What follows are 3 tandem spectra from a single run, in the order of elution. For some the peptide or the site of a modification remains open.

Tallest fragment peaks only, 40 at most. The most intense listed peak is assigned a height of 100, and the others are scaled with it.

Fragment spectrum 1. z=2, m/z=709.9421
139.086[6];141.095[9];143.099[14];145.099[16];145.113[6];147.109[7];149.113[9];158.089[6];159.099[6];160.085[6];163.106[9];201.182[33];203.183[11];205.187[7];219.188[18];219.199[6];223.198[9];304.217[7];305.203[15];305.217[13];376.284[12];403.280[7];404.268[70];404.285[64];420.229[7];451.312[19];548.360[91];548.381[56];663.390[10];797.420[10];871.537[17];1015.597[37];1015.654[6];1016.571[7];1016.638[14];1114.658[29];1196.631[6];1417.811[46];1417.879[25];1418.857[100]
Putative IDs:
  [+304.2054]-VPVGVDPK[+304.2054] (prob. 80%)
Peak identities: y1 (451.31), y2 (548.36), y3 (663.39), y7 (1015.60), a1 (376.28), precursor (1418.86)

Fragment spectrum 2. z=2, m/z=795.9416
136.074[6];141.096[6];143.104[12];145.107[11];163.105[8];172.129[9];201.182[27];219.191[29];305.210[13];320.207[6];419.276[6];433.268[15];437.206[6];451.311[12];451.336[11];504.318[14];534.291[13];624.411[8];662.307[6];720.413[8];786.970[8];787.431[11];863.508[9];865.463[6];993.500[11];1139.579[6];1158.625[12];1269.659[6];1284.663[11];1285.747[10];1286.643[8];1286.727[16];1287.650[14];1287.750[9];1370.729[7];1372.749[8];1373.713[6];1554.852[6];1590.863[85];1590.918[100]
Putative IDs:
  [+304.2054]-QAMTQEFK[+304.2054] (prob. 45%)
Peak identities: y1 (451.31), y7 (1158.63), b1 (433.27), b2 (504.32), b6 (993.50), precursor-NH3²⁺ (787.43)

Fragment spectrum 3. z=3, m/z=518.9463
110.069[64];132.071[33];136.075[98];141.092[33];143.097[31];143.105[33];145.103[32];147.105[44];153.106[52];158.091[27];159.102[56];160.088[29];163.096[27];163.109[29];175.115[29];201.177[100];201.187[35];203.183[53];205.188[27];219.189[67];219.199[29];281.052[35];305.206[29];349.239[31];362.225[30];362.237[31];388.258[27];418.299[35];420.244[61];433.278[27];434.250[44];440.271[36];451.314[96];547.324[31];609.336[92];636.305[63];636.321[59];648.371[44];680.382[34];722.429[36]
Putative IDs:
  [+304.2054]-TSGPGGNGGDK[+304.2054] (prob. 50%)
Peak identities: y1 (451.31), y4 (680.38)

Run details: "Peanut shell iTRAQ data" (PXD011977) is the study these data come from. Taxonomy: Arachis hypogaea. Recorded for this sample: run type: fraction series; material: shell; extract: high-pH reversed-phase peptide fraction; itraq channels: mixed treatment conditions. The peptides result from digestion with trypsin. Instrument: TripleTOF 5600.